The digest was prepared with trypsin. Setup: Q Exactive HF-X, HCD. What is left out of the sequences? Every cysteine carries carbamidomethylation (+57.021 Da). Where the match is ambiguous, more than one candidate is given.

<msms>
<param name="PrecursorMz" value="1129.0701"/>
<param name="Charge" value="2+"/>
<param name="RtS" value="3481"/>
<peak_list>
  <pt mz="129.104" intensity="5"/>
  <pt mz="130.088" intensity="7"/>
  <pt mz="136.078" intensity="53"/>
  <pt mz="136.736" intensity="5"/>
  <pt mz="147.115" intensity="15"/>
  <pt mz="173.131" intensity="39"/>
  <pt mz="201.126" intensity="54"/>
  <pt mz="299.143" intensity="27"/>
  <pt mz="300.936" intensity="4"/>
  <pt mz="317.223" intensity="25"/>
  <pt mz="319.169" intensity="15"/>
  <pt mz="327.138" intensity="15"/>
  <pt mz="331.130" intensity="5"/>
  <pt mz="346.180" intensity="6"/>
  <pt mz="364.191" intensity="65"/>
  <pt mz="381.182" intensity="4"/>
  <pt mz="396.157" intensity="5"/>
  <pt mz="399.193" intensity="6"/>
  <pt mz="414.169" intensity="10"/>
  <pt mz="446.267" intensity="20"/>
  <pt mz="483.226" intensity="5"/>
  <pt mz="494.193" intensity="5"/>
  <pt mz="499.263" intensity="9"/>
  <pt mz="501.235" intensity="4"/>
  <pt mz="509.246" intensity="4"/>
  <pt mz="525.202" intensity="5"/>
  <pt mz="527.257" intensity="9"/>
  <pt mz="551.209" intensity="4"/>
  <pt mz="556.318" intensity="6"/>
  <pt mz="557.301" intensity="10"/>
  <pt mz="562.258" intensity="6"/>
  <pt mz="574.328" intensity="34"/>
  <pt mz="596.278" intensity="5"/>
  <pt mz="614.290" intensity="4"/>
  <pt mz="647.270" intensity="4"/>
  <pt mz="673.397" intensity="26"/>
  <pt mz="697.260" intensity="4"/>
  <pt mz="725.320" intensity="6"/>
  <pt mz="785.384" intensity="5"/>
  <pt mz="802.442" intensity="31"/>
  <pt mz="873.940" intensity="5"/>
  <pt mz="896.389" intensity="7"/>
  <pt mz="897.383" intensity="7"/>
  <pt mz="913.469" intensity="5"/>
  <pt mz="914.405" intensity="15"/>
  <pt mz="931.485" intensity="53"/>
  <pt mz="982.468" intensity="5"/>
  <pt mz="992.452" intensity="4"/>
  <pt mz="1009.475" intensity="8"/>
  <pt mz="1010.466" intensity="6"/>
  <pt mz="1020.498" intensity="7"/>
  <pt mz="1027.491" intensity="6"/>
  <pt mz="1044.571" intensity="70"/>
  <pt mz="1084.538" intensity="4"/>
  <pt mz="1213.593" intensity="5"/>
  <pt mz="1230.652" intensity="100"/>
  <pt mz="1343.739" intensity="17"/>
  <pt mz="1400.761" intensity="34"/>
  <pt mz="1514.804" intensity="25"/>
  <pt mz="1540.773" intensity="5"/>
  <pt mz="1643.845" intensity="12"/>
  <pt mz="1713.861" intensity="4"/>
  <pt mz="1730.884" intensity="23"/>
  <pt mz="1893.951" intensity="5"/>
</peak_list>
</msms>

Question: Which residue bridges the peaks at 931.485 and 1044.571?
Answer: Peak-to-peak difference 113.086; matches leucine or isoleucine (L/I), residue mass 113.084.

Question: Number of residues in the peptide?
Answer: Peptide length = 19 residues.

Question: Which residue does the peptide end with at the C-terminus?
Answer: K, lysine.

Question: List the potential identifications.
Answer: TVYYSENGLWLEEVQEGIK - 0.99

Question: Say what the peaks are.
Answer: 1230.652 is y10, 1044.571 is y9, 364.191 is b3, 201.126 is b2, 136.078 is imm. Y, 931.485 is y8, 173.131 is a2, 574.328 is y5, 1400.761 is y12, 802.442 is y7, 299.143 is YY-CO internal, 673.397 is y6, 317.223 is y3, 1514.804 is y13, 1730.884 is y15, 446.267 is y4, 1343.739 is y11, 147.115 is y1, 327.138 is YY internal, 914.405 is b8, 1643.845 is y14, 557.301 is y5-NH3, 414.169 is YYS internal, 527.257 is b4, 499.263 is a4, 1009.475 is b9-H2O, 897.383 is b8-NH3, 130.088 is y1-NH3, 1020.498 is y17-NH3 2+, 896.389 is b8-H2O, 1027.491 is b9, 346.180 is b3-H2O, 556.318 is y5-H2O, 725.320 is b6-H2O, 1010.466 is b9-NH3, 396.157 is YYS-H2O internal, 129.104 is y1-H2O, 596.278 is b5-H2O, 913.469 is y8-H2O, 1893.951 is y16, 494.193 is YSEN internal, 331.130 is SEN internal, 614.290 is b5, 1713.861 is y15-NH3, 509.246 is b4-H2O

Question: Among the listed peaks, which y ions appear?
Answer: y1, y3, y4, y5, y6, y7, y8, y9, y10, y11, y12, y13, y14, y15 and y16.

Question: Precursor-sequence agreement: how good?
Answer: Calculated m/z 1129.0548 implies an error of +13.6 ppm.

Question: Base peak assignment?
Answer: mz=1230.652; ion=y10; description=the last 10 residues (WLEEVQEGIK), charge 1+

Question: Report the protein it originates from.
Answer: Glycine cleavage system protein H (RAK27_00460, A0AAW9K459, Carnobacterium maltaromaticum), residues 2 to 20.